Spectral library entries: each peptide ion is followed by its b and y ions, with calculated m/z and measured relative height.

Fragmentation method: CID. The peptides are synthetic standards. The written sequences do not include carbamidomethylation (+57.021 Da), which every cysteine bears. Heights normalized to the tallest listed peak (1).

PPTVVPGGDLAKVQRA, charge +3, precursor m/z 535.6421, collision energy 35
- mz 301.193 intensity 0.11 [y5++]
- mz 336.711 intensity 0.11 [y6++]
- mz 374.215 intensity 0.16 [y3+]
- mz 393.253 intensity 0.42 [y7++]
- mz 395.229 intensity 0.05 [b4+]
- mz 473.283 intensity 0.53 [y4+]
- mz 479.277 intensity 0.16 [y9++]
- mz 494.297 intensity 0.26 [b5+]
- mz 507.788 intensity 0.26 [y10++]
- mz 556.315 intensity 1.00 [y11++]
- mz 591.350 intensity 0.11 [b6+]
- mz 601.378 intensity 0.32 [y5+]
- mz 605.849 intensity 0.53 [y12++]
- mz 616.356 intensity 0.21 [b13++]
- mz 648.372 intensity 0.16 [b7+]
- mz 655.383 intensity 0.21 [y13++]
- mz 672.415 intensity 0.21 [y6+]
- mz 705.907 intensity 0.32 [y14++]
- mz 754.433 intensity 0.58 [y15++]
- mz 758.436 intensity 0.11 [b15++]
- mz 820.420 intensity 0.37 [b9+]
- mz 933.504 intensity 0.05 [b10+]
- mz 1004.541 intensity 0.11 [b11+]
- mz 1111.622 intensity 0.11 [y11+]

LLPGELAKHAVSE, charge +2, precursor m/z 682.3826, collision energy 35
- mz 235.092 intensity 0.01 [y2+]
- mz 515.806 intensity 0.03 [b10++]
- mz 542.257 intensity 0.02 [y5+]
- mz 565.340 intensity 0.08 [b11++]
- mz 569.299 intensity 1.00 [y11++]
- mz 608.856 intensity 0.04 [b12++]
- mz 623.376 intensity 0.02 [b6+]
- mz 625.841 intensity 0.03 [y12++]
- mz 670.352 intensity 0.03 [y6+]
- mz 741.389 intensity 0.03 [y7+]
- mz 822.508 intensity 0.01 [b8+]
- mz 854.473 intensity 0.03 [y8+]
- mz 1137.590 intensity 0.04 [y11+]

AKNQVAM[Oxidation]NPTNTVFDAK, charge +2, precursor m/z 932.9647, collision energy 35
- mz 314.182 intensity 0.02 [b3+]
- mz 333.177 intensity 0.07 [y3+]
- mz 442.241 intensity 0.02 [b4+]
- mz 480.245 intensity 0.28 [y4+]
- mz 541.309 intensity 0.14 [b5+]
- mz 579.314 intensity 0.12 [y5+]
- mz 612.346 intensity 0.09 [b6+]
- mz 643.812 intensity 0.02 [b12++]
- mz 680.361 intensity 0.16 [y6+]
- mz 693.346 intensity 0.05 [b13++]
- mz 759.382 intensity 0.12 [b7+]
- mz 776.377 intensity 0.05 [y14++]
- mz 794.404 intensity 0.12 [y7+]
- mz 824.393 intensity 0.19 [b15++]
- mz 833.399 intensity 0.07 [y15++]
- mz 859.912 intensity 0.09 [b16++]
- mz 873.425 intensity 0.35 [b8+]
- mz 895.452 intensity 0.07 [y8+]
- mz 897.446 intensity 0.05 [y16++]
- mz 992.505 intensity 1.00 [y9+]
- mz 1071.525 intensity 0.07 [b10+]
- mz 1106.548 intensity 0.51 [y10+]
- mz 1185.568 intensity 0.12 [b11+]
- mz 1253.583 intensity 0.28 [y11+]
- mz 1286.616 intensity 0.07 [b12+]
- mz 1324.620 intensity 0.74 [y12+]
- mz 1385.684 intensity 0.19 [b13+]
- mz 1423.689 intensity 0.19 [y13+]
- mz 1532.753 intensity 0.09 [b14+]
- mz 1551.747 intensity 0.05 [y14+]
- mz 1647.780 intensity 0.37 [b15+]
- mz 1665.790 intensity 0.05 [y15+]
- mz 1718.817 intensity 0.02 [b16+]

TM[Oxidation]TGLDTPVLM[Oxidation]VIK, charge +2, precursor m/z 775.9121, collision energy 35
- mz 249.090 intensity 0.15 [b2+]
- mz 260.197 intensity 0.04 [y2+]
- mz 350.138 intensity 0.09 [b3+]
- mz 359.265 intensity 0.09 [y3+]
- mz 407.159 intensity 0.06 [b4+]
- mz 506.301 intensity 0.15 [y4+]
- mz 520.244 intensity 0.19 [b5+]
- mz 619.385 intensity 0.17 [y5+]
- mz 635.271 intensity 0.38 [b6+]
- mz 651.871 intensity 0.11 [y12++]
- mz 718.453 intensity 0.34 [y6+]
- mz 725.388 intensity 0.02 [y13++]
- mz 736.318 intensity 0.34 [b7+]
- mz 815.506 intensity 1.00 [y7+]
- mz 916.554 intensity 0.79 [y8+]
- mz 932.439 intensity 0.09 [b9+]
- mz 1031.581 intensity 1.00 [y9+]
- mz 1045.523 intensity 0.09 [b10+]
- mz 1144.665 intensity 0.19 [y10+]
- mz 1192.559 intensity 0.06 [b11+]
- mz 1201.686 intensity 0.32 [y11+]
- mz 1291.627 intensity 0.06 [b12+]
- mz 1302.734 intensity 0.83 [y12+]
- mz 1404.711 intensity 0.11 [b13+]

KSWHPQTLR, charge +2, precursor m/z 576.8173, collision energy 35
- mz 175.119 intensity 0.04 [y1+]
- mz 216.134 intensity 0.02 [b2+]
- mz 270.140 intensity 0.01 [b4++]
- mz 288.203 intensity 0.02 [y2+]
- mz 307.685 intensity 0.03 [y5++]
- mz 376.214 intensity 0.15 [y6++]
- mz 389.251 intensity 0.05 [y3+]
- mz 402.214 intensity 0.05 [b3+]
- mz 469.254 intensity 0.13 [y7++]
- mz 489.761 intensity 0.03 [b8++]
- mz 512.770 intensity 0.59 [y8++]
- mz 517.309 intensity 0.10 [y4+]
- mz 539.273 intensity 0.47 [b4+]
- mz 614.362 intensity 1.00 [y5+]
- mz 636.325 intensity 0.03 [b5+]
- mz 751.421 intensity 0.33 [y6+]
- mz 764.384 intensity 0.05 [b6+]
- mz 937.500 intensity 0.15 [y7+]
- mz 978.516 intensity 0.09 [b8+]
- mz 1024.532 intensity 0.15 [y8+]

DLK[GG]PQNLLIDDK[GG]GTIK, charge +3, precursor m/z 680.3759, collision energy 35
- mz 418.266 intensity 0.02 [y4+]
- mz 445.733 intensity 0.02 [y7++]
- mz 462.251 intensity 0.01 [b7++]
- mz 471.256 intensity 0.26 [b3+]
- mz 502.275 intensity 0.03 [y8++]
- mz 518.793 intensity 0.02 [b8++]
- mz 558.817 intensity 0.01 [y9++]
- mz 575.335 intensity 0.02 [b9++]
- mz 615.359 intensity 0.01 [y10++]
- mz 660.404 intensity 0.04 [y5+]
- mz 775.431 intensity 0.05 [y6+]
- mz 784.936 intensity 1.00 [y13++]
- mz 810.410 intensity 0.01 [b6+]
- mz 811.431 intensity 0.01 [b12++]
- mz 839.942 intensity 0.01 [b13++]
- mz 890.458 intensity 0.10 [y7+]
- mz 906.005 intensity 0.10 [y14++]
- mz 923.495 intensity 0.02 [b7+]
- mz 947.007 intensity 0.02 [b15++]
- mz 1003.542 intensity 0.09 [y8+]
- mz 1036.579 intensity 0.02 [b8+]
- mz 1116.626 intensity 0.02 [y9+]

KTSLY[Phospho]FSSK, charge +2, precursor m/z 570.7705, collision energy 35
- mz 230.150 intensity 0.14 [b2+]
- mz 234.145 intensity 0.06 [y2+]
- mz 321.177 intensity 0.05 [y3+]
- mz 412.683 intensity 0.03 [y6++]
- mz 430.266 intensity 0.06 [b4+]
- mz 456.199 intensity 0.05 [y7++]
- mz 468.245 intensity 0.17 [y4+]
- mz 497.718 intensity 0.06 [b8++]
- mz 506.723 intensity 0.07 [y8++]
- mz 673.296 intensity 0.08 [b5+]
- mz 711.275 intensity 0.20 [y5+]
- mz 820.364 intensity 0.07 [b6+]
- mz 824.359 intensity 0.14 [y6+]
- mz 907.396 intensity 0.10 [b7+]
- mz 911.391 intensity 0.95 [y7+]
- mz 994.428 intensity 0.43 [b8+]
- mz 1012.439 intensity 1.00 [y8+]

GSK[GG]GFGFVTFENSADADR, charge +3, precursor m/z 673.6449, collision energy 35
- mz 290.146 intensity 0.08 [y2+]
- mz 361.183 intensity 0.18 [y3+]
- mz 374.665 intensity 0.05 [y7++]
- mz 387.199 intensity 0.15 [b3+]
- mz 398.193 intensity 0.02 [b7++]
- mz 439.186 intensity 0.09 [y8++]
- mz 444.220 intensity 0.06 [b4+]
- mz 447.727 intensity 0.12 [b8++]
- mz 476.210 intensity 0.54 [y4+]
- mz 498.251 intensity 0.25 [b9++]
- mz 512.720 intensity 0.34 [y9++]
- mz 547.247 intensity 0.67 [y5+]
- mz 563.244 intensity 1.00 [y10++]
- mz 571.785 intensity 0.17 [b10++]
- mz 591.289 intensity 0.29 [b5+]
- mz 612.778 intensity 0.36 [y11++]
- mz 634.279 intensity 0.45 [y6+]
- mz 636.306 intensity 0.54 [b11++]
- mz 648.310 intensity 0.15 [b6+]
- mz 686.312 intensity 0.06 [y12++]
- mz 693.328 intensity 0.16 [b12++]
- mz 714.823 intensity 0.16 [y13++]
- mz 736.844 intensity 0.46 [b13++]
- mz 748.322 intensity 0.94 [y7+]
- mz 772.362 intensity 0.15 [b14++]
- mz 788.357 intensity 0.05 [y14++]
- mz 795.378 intensity 0.38 [b7+]
- mz 816.868 intensity 0.13 [y15++]
- mz 829.876 intensity 0.24 [b15++]
- mz 865.394 intensity 0.10 [b16++]
- mz 877.365 intensity 0.65 [y8+]
- mz 894.447 intensity 0.58 [b8+]
- mz 922.908 intensity 0.10 [b17++]
- mz 937.937 intensity 0.02 [y16++]
- mz 981.453 intensity 0.02 [y17++]
- mz 995.495 intensity 0.30 [b9+]
- mz 1024.433 intensity 0.29 [y9+]
- mz 1125.481 intensity 0.22 [y10+]
- mz 1142.563 intensity 0.07 [b10+]
- mz 1224.549 intensity 0.02 [y11+]
- mz 1271.605 intensity 0.05 [b11+]